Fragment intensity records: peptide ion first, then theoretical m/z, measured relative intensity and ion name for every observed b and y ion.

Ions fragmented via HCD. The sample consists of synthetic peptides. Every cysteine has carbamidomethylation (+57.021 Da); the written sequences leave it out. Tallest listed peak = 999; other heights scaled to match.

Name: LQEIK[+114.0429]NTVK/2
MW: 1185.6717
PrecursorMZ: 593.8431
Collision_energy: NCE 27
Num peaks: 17
147.113 90 y1
242.150 420 b2
246.181 30 y2
347.229 30 y3
371.193 180 b3
461.272 90 y4
473.272 10 y7++
484.277 40 b4
537.301 120 y8++
703.410 230 y5
726.414 30 b5
816.494 250 y6
840.457 10 b6
941.505 10 b7
945.536 999 y7
1040.573 40 b8
1073.595 50 y8

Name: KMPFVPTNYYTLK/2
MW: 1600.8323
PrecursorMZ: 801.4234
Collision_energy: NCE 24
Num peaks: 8
260.143 30 b2
603.332 30 b5
671.856 170 y11++
737.376 50 y12++
801.433 999 b7
999.515 110 y8
1098.583 10 y9
1342.704 50 y11

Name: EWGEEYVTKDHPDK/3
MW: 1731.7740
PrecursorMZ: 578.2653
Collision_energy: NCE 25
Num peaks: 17
147.113 20 y1
248.629 10 y4++
316.129 20 b2
359.193 60 y3
420.714 30 y7++
470.248 30 y8++
496.251 40 y4
551.780 110 y9++
611.278 20 y5
616.301 230 y10++
680.823 90 y11++
709.333 999 y12++
739.373 10 y6
793.842 20 b13++
802.373 30 y13++
840.421 40 y7
939.489 10 y8

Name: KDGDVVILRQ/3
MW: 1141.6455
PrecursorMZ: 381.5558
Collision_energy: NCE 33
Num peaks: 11
147.076 200 y1
244.129 150 b2
265.176 20 y4++
301.151 50 b3
303.178 160 y2
416.178 260 b4
416.262 709 y3
515.246 450 b5
529.346 999 y4
614.314 130 b6
628.414 70 y5